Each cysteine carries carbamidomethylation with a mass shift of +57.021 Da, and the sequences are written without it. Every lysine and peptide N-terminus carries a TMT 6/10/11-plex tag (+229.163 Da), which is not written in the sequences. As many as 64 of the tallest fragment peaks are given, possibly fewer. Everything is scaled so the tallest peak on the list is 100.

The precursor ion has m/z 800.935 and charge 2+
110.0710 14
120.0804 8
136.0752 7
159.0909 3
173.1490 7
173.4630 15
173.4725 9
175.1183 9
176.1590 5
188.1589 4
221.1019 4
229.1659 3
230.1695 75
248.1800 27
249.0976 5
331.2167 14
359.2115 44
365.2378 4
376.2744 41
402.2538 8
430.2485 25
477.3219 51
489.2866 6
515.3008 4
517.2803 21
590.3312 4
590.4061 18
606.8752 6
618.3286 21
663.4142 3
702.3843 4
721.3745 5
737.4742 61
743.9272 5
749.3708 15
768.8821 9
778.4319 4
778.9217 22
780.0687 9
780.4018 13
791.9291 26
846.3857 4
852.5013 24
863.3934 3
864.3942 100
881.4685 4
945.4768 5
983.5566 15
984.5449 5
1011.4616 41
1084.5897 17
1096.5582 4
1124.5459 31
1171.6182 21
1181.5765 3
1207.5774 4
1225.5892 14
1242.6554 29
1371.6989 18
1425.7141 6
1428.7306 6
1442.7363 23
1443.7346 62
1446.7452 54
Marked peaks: y1 = 376.2744, y2 = 477.3219, y3 = 590.4061, y4 = 737.4742, y5 = 852.5013, y7 = 1084.5897, y8 = 1171.6182, y9 = 1242.6554, b1 = 359.2115, b2 = 430.2485, b3 = 517.2803, b4 = 618.3286, b5 = 749.3708, b6 = 864.3942, b7 = 1011.4616, b8 = 1124.5459, b9 = 1225.5892, b6-H2O = 846.3857, b9-H2O = 1207.5774, a1 = 331.2167, a2 = 402.2538, a3 = 489.2866, a4 = 590.3312, a5 = 721.3745, a8 = 1096.5582, parent-H2O++ = 791.9291, immonium F = 120.0804, intact tag = 230.1695
Possible peptides:
  EASTMDFITK	0.99
Chemical formula: C65[13C]8H119N13[15N]2O22S
Theoretical neutral mass: 1599.8584 Da
Share of listed intensity explained: 65%
Bond coverage: 9 of 9
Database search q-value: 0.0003
From protein: 5'-deoxynucleotidase (CTHT_0036300, G0S7B9)
Species: Chaetomium thermophilum
Neutral mass: 1599.855 Da

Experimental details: The sample analysed here came from Thermochaetoides thermophila. Recorded for this sample: strain: CGMCC 3.17990; material: mycelium; medium: CCM medium; time: 3 days growth; temperature: 30, 50 and 55 °C mixed in one TMT set; fraction: 17. Proteins were cut into peptides with trypsin. Instrument used: Q Exactive Plus. Fragmentation used: HCD.